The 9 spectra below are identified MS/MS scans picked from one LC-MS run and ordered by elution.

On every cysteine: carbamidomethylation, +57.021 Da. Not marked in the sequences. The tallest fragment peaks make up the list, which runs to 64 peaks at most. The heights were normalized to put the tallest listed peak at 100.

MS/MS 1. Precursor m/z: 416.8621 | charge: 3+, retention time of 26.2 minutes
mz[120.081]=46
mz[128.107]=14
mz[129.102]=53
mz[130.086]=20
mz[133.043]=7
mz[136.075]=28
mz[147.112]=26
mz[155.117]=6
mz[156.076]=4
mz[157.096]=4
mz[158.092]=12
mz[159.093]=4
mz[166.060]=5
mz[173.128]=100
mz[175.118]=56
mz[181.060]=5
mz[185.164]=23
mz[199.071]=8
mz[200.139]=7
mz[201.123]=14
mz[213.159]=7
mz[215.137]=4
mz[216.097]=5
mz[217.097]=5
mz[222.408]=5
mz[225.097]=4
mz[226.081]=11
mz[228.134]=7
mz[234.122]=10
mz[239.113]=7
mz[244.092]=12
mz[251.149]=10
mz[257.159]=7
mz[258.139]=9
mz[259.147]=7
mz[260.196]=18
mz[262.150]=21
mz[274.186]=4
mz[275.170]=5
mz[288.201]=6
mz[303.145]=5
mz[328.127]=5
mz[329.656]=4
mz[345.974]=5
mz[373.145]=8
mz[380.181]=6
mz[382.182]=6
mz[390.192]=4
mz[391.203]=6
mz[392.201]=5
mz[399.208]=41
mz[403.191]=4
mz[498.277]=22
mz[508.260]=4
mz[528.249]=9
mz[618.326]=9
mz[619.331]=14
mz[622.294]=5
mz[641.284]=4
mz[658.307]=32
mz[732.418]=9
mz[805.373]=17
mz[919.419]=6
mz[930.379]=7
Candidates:
1. TVENFCVHSR 99%
Annotated peaks: [(173.13, "a2"), (175.12, "y1"), (120.08, "immonium F"), (399.21, "y3"), (658.31, "y5"), (498.28, "y4"), (262.15, "y2"), (805.37, "y6"), (201.12, "b2"), (158.09, "y1-NH3"), (244.09, "EN internal"), (226.08, "EN-H2O internal"), (133.04, "immonium C(cam)"), (919.42, "y7"), (382.18, "y3-NH3"), (216.10, "EN-CO internal"), (225.10, "HS internal"), (641.28, "y5-NH3"), (403.19, "y6 2+"), (329.66, "y5 2+")]

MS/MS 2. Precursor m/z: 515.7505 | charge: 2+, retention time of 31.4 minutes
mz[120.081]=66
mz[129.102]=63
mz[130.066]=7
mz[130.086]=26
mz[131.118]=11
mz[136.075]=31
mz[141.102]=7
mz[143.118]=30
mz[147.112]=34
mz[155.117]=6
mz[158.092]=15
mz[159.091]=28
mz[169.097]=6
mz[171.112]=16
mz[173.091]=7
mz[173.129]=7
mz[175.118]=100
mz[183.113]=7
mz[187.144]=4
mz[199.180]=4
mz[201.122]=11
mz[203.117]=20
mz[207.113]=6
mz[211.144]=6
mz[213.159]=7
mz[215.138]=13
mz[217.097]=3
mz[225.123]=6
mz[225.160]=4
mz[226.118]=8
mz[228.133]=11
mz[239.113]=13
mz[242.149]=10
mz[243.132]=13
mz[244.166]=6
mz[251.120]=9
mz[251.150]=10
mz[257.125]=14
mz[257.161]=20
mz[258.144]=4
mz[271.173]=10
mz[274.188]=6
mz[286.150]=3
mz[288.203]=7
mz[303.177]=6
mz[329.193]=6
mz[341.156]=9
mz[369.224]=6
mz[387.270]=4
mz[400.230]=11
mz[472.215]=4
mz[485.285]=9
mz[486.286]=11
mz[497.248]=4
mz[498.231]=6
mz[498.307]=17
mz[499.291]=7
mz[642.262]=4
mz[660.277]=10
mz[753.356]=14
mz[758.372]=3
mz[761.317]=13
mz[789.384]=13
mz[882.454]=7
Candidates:
1. GLVTGMSQHT 90%
Annotated peaks: [(143.12, "a2"), (171.11, "b2"), (257.13, "y2"), (239.11, "y2-H2O"), (660.28, "y6"), (642.26, "y6-H2O"), (472.22, "y4")]

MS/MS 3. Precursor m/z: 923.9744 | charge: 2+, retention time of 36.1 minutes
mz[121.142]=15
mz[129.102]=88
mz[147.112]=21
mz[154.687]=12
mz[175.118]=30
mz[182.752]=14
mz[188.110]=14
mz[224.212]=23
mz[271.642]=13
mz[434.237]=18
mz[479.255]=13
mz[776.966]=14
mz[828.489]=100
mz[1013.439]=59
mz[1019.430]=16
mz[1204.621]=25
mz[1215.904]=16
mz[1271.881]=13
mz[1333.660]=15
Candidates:
1. KLSNAESSSDPAILSTAR 90%
Annotated peaks: [(828.49, "y8"), (175.12, "y1"), (1204.62, "y12"), (434.24, "y4"), (1333.66, "y13")]

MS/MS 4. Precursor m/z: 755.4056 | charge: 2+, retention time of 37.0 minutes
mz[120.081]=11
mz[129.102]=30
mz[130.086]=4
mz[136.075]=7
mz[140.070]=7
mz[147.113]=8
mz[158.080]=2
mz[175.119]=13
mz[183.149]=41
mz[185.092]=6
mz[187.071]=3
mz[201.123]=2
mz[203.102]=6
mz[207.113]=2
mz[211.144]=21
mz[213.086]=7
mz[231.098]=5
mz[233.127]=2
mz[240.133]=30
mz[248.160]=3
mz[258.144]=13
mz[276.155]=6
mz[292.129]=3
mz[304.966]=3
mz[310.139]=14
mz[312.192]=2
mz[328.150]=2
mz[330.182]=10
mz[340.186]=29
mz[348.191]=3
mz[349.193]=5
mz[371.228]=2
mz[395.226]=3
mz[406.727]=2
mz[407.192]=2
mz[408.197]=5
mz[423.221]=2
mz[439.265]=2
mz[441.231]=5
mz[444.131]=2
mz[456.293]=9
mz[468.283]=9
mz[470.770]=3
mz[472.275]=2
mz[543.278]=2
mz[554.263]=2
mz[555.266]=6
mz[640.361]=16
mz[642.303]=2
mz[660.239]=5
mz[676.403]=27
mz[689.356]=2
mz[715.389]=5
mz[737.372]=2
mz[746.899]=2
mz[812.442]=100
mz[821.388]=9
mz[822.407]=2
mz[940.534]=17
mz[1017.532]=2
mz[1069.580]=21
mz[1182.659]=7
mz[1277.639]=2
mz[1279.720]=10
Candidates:
1. ETPIEKPMQPLAR 99%
Annotated peaks: [(812.44, "y7"), (183.15, "PI-CO internal"), (240.13, "EK-H2O internal"), (340.19, "PIE internal"), (211.14, "PI internal"), (1069.58, "y9"), (940.53, "y8"), (640.36, "y11 2+"), (310.14, "b3-H2O"), (258.14, "EK internal"), (175.12, "y1"), (1279.72, "y11"), (456.29, "y4"), (468.28, "PIEK internal"), (213.09, "b2-H2O"), (1182.66, "y10"), (203.10, "a2"), (231.10, "b2"), (441.23, "b4"), (715.39, "y6"), (470.77, "y8 2+"), (328.15, "b3"), (439.27, "y4-NH3"), (423.22, "b4-H2O"), (312.19, "TPI internal"), (371.23, "IEK internal"), (746.90, "p-NH3 2+"), (406.73, "y7 2+")]

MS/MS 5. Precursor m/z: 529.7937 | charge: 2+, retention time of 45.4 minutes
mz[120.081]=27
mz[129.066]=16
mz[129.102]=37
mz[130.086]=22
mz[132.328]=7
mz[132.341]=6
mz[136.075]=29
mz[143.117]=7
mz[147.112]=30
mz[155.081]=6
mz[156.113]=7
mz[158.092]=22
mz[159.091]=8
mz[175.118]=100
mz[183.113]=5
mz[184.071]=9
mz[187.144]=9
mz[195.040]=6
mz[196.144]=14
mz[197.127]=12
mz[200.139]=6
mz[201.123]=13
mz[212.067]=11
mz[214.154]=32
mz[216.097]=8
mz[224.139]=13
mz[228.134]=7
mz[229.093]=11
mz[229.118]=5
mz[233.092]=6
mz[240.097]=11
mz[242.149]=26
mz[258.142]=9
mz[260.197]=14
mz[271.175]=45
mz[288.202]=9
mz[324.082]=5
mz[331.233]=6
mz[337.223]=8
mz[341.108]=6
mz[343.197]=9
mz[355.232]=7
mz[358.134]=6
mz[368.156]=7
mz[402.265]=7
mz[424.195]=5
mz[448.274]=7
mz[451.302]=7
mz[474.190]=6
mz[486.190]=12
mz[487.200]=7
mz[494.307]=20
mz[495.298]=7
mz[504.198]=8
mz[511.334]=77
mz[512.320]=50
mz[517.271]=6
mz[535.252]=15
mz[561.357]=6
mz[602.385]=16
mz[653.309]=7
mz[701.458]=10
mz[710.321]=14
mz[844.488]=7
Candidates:
1. NNEVSLAALK 90%
Annotated peaks: [(129.10, "y1-H2O"), (147.11, "y1"), (130.09, "y1-NH3"), (602.39, "y6"), (260.20, "y2"), (212.07, "b2-NH3"), (229.09, "b2"), (701.46, "y7"), (402.27, "y4"), (358.13, "b3"), (331.23, "y3"), (341.11, "b3-NH3")]

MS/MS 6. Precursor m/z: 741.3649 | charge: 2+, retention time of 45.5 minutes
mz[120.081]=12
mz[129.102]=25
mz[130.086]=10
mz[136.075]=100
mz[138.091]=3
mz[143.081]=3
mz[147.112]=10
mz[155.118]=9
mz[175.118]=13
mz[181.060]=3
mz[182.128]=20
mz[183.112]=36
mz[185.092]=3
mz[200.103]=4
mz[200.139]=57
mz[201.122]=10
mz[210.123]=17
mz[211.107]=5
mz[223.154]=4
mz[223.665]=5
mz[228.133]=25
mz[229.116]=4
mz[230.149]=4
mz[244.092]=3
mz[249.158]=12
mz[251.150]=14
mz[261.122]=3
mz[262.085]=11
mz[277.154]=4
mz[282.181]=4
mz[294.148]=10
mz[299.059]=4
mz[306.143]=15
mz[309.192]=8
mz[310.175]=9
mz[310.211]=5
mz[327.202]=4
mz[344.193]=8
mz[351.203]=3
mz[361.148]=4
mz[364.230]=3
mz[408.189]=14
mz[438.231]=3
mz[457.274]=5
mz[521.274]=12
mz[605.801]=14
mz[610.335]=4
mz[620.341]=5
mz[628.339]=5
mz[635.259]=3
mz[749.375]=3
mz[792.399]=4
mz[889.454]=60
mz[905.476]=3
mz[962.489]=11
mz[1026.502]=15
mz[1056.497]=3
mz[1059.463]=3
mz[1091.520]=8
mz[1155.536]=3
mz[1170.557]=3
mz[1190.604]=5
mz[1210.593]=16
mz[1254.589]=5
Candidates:
1. QVVEGGYEVLNM(+15.99)K 99%
Annotated peaks: [(136.08, "immonium Y"), (200.14, "a2"), (228.13, "b2"), (129.10, "y1-H2O"), (210.12, "b2-H2O"), (1026.50, "y9"), (408.19, "y3"), (521.27, "y4"), (262.09, "NM(+15.99) internal"), (962.49, "y9-CH4SO"), (294.15, "y2"), (147.11, "y1"), (201.12, "VE-CO internal"), (130.09, "y1-NH3"), (310.18, "b3-NH3"), (309.19, "b3-H2O"), (344.19, "y3-CH4SO"), (1254.59, "y11"), (1190.60, "y11-CH4SO"), (457.27, "y4-CH4SO"), (211.11, "b2-NH3"), (620.34, "y5"), (327.20, "b3"), (229.12, "VE internal"), (230.15, "y2-CH4SO"), (1155.54, "y10"), (905.48, "y8-CH4SO"), (1170.56, "b11-H2O"), (438.23, "b4-H2O"), (244.09, "EGG internal"), (749.38, "y6")]

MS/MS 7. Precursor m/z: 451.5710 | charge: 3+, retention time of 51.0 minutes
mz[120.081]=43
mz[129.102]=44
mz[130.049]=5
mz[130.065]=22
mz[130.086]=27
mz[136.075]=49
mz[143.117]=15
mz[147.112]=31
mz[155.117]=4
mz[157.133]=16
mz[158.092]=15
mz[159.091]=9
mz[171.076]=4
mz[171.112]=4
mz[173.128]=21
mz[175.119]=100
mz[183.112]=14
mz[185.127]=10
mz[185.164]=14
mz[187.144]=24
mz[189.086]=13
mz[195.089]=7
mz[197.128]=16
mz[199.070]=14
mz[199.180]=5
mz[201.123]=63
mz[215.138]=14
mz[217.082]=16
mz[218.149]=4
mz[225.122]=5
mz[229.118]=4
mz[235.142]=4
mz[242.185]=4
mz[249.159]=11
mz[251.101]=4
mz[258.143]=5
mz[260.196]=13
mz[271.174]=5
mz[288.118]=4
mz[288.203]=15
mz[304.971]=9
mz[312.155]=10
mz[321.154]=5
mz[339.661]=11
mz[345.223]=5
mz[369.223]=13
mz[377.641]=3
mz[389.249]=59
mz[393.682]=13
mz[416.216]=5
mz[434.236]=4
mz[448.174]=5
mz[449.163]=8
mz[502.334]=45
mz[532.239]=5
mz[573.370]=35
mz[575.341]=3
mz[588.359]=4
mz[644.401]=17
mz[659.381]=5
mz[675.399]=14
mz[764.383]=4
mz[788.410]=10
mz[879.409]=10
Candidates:
1. ISEYSEAAITIR 99%
Annotated peaks: [(175.12, "y1"), (201.12, "b2"), (389.25, "y3"), (136.08, "immonium Y"), (502.33, "y4"), (573.37, "y5"), (187.14, "IT-CO internal"), (173.13, "a2"), (644.40, "y6"), (217.08, "SE internal"), (197.13, "IT-H2O internal"), (157.13, "AI-CO internal"), (158.09, "y1-NH3"), (288.20, "y2"), (183.11, "b2-H2O"), (215.14, "IT internal"), (199.07, "SE-H2O internal"), (189.09, "SE-CO internal"), (185.13, "AI internal"), (312.16, "b3-H2O"), (271.17, "y2-NH3"), (288.12, "SEA internal"), (251.10, "YS internal")]

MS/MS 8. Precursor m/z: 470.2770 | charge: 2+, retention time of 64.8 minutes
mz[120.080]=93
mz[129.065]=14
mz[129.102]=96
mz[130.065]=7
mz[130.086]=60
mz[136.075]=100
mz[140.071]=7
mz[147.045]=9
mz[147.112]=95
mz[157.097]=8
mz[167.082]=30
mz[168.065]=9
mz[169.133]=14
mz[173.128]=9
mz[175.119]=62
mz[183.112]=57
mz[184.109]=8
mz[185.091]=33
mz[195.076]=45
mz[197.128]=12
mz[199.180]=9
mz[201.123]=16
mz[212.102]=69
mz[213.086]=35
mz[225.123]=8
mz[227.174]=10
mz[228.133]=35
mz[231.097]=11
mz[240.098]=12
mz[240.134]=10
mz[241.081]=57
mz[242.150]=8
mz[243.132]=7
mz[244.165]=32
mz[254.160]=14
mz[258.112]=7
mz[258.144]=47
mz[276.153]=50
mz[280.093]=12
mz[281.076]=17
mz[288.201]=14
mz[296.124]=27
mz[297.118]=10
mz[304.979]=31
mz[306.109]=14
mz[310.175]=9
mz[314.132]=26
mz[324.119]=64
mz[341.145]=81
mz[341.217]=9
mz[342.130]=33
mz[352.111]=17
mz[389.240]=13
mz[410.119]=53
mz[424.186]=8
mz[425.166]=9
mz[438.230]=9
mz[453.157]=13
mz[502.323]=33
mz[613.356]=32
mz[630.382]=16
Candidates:
1. (-17.03)-QVVQLIEK 99%
Annotated peaks: [(129.10, "y1-H2O"), (147.11, "y1"), (130.09, "y1-NH3"), (183.11, "a2"), (276.15, "y2"), (258.14, "y2-H2O"), (502.32, "y4"), (613.36, "y5-NH3"), (630.38, "y5"), (389.24, "y3"), (341.22, "VQL internal"), (310.18, "b3"), (438.23, "b4")]

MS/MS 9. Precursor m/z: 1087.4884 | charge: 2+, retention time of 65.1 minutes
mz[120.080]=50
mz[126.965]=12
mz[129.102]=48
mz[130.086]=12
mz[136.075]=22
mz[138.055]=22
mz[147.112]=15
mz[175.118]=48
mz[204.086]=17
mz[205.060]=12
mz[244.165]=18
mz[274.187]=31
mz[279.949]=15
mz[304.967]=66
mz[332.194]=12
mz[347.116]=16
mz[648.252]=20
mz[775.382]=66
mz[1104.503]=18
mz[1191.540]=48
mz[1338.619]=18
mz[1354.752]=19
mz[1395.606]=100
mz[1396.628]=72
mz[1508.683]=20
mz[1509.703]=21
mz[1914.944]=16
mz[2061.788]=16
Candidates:
1. SGSDFTALGFSDVDHTYAQR 90%
Annotated peaks: [(1395.61, "y12"), (775.38, "y6"), (120.08, "immonium F"), (1191.54, "y10"), (175.12, "y1"), (136.08, "immonium Y"), (648.25, "b7-H2O"), (1508.68, "y13"), (1104.50, "y9"), (1338.62, "y11"), (347.12, "b4")]

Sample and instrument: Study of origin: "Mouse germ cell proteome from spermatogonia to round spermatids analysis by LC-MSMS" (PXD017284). The sample derives from Mus musculus. Proteomic profiling of mouse male germ cells isolated at nine sub-stages of spermatogenesis, from spermatogonia through meiosis to round spermatids. Each sample's peptides were split into five high-pH fractions and each fraction was analysed three times. Conditions of this sample: material: male germ cells; fraction: fraction 2. Proteolytic enzyme: trypsin. How were the spectra acquired? On Q Exactive HF, using HCD.